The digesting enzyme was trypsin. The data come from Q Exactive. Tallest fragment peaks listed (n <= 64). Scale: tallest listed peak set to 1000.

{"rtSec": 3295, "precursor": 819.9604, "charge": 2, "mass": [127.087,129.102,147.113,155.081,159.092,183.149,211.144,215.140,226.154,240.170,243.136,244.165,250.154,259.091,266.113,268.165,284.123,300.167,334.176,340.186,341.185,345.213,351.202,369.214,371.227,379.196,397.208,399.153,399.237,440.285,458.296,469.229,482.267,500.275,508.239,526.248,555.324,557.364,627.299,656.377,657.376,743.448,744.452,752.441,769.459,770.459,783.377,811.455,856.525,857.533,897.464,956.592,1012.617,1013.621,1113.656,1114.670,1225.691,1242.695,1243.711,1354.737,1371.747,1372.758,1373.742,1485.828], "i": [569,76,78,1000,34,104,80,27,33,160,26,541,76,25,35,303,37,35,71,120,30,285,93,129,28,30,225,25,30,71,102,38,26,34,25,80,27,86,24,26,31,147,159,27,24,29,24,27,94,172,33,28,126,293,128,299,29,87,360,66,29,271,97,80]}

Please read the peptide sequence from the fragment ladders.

The precursor m/z of 819.9604 at charge 2+ translates to a neutral mass of 1637.906 Da.

The y-ion series, read from the C-terminus, with a start of 19.018 (water plus a proton):
y1 147.113: +128.095 = K
y2 244.165: +97.052 = P
y3 345.213: +101.048 = T
y4 458.296: +113.083 = L/I
y5 557.364: +99.068 = V
y6 743.448: +186.084 = W
y7 856.525: +113.077 = L/I
y? 1012.617: +156.092 = a gap that may be R, or G + V (this step gives no order)
y? 1113.656: +101.039 = T
y? 1242.695: +129.039 = E
y? 1371.747: +129.052 = E
From: last y ion; to: whole peptide (MH+); difference: 267.17 = a stretch of undetermined residues

b ions: N-terminus first, starting mass one proton (1.007):
b2 155.081: +154.074 = a gap that may be G + P (this step gives no order)
b3 268.165: +113.084 = L/I
b4 397.208: +129.043 = E
b5 526.248: +129.040 = E
b6 627.299: +101.051 = T

The steps fix [154.074]LEET[156.092]LWVLTPK, where a mass stands for residues that they leave open. Read L as L or I.

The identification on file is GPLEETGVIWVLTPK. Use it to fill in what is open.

- GP: calculated 154.074, observed 154.074
- GV: calculated 156.090, observed 156.092
Peptide mass: 1637.903 Da (calculated).

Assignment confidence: very high, 99%
Fragment matches: 155.081 b2+; 127.087 a2+; 244.165 y2+; 268.165 b3+; 345.213 y3+; 397.208 b4+; 240.170 a3+; 743.448 y6+; 369.214 a4+; 1113.656 y10+; 1012.617 y9+; 340.186 internal PLE; 183.149 internal PL-CO; 458.296 y4+; 856.525 y7+; 1242.695 y11+; 557.364 y5+; 526.248 b5+; 211.144 internal PL; 147.113 y1+; 129.102 y1-H2O+; 250.154 b3-H2O+; 440.285 y4-H2O+; 469.229 internal PLEE; 159.092 imm. W; 226.154 y2-H2O+; 379.196 b4-H2O+; 399.237 internal VIW; 1225.691 y11-NH3+; 1371.747 y12+; 371.227 internal TGVI; 215.140 internal LT; 243.136 internal LE; 259.091 internal EE; 508.239 b5-H2O+; 627.299 b6+